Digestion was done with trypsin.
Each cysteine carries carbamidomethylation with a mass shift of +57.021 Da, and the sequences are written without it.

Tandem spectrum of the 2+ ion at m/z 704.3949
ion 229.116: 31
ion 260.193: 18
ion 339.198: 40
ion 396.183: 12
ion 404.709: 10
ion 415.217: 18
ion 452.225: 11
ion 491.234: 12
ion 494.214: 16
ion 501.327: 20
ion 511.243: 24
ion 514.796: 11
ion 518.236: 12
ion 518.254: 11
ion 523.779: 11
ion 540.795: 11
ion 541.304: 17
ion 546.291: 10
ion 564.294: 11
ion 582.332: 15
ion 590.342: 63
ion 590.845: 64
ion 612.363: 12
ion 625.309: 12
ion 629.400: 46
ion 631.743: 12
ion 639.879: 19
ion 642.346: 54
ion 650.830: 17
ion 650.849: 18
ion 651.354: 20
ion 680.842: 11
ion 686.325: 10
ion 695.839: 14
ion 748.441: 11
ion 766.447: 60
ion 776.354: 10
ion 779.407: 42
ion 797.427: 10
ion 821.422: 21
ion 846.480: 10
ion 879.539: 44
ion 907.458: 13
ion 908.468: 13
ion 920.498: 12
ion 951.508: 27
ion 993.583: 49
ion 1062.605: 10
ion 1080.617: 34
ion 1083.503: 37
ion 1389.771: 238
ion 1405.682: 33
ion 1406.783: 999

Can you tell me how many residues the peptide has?
It has 12 residues.

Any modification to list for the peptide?
Negative.

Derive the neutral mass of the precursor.
Take the m/z, subtract 1.00728, multiply what remains by 2, and you get 1406.775 Da.

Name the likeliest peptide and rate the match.
EVVSNLHQQLIK (99%)

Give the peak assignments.
y10^2+ M+1 at 590.845, y10^2+ at 590.342, y6 at 766.447, b6 at 642.346, y8 at 993.583, y5 at 629.400, y7 at 879.539, b7 at 779.407, y9 at 1080.617, b2 at 229.116, b5-H2O at 511.243, y11^2+ at 639.879, y2 at 260.193, b4 at 415.217, b8 M+1 at 908.468, b8 at 907.458, y5-NH3 at 612.363, b6-NH3 at 625.309, b9^2+ at 518.254, SNLH internal at 452.225, y9-H2O at 1062.605